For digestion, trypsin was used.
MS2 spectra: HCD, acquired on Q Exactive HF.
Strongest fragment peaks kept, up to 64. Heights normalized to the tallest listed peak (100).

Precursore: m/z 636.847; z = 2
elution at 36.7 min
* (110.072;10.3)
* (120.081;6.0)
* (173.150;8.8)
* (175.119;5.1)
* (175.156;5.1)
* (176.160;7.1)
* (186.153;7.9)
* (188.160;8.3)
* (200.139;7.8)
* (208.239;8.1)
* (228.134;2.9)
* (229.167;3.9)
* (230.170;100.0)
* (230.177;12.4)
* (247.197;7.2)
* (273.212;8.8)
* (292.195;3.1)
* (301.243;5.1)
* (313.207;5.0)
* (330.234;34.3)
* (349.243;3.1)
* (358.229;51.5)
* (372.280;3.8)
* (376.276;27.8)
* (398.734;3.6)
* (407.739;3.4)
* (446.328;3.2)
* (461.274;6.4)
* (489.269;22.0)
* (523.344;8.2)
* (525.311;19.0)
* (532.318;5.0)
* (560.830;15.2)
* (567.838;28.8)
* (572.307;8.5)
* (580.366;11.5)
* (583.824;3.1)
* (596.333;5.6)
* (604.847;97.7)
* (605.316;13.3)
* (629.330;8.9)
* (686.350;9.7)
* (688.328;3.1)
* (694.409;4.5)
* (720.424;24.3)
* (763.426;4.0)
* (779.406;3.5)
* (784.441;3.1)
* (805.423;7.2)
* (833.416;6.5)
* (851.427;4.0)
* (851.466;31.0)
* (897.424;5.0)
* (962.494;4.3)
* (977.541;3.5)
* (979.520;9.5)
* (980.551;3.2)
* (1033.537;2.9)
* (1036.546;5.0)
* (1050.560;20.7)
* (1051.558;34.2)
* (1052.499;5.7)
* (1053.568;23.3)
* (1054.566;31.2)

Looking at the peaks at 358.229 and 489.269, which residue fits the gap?
They sit 131.040 apart, and that matches methionine (M) (residue mass 131.040).

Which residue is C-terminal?
Lysine [K].

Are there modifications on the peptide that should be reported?
Yes, record a TMT 6/10/11-plex tag on the N-terminus, oxidation on M3 and a TMT 6/10/11-plex tag on K7.

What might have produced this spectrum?
[+229.1629]-QMM[+15.9949]GGFK[+229.1629]
Probability: 0.95

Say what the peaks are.
imm F (120.08), tag ion (230.17), a1 (330.23), b1 (358.23), y1 (376.28), a2 (461.27), b2 (489.27), y2 (523.34), b3-64 (572.31), y3 (580.37), precursor-64^2+ (604.85), b4-64 (629.33), b5-64 (686.35), y5-64 (720.42), b6-64 (833.42), y6-64 (851.47), b6 (897.42)

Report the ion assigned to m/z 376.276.
Peak at m/z 376.276, assigned y1: the last residue (K), charge 1+.

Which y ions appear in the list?
y1, y2 and y3.

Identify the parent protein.
Protein kinase C and casein kinase substrate in neurons protein 2 (PACSIN2, Q9UNF0), residues 123 to 129.

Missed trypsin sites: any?
Zero missed sites.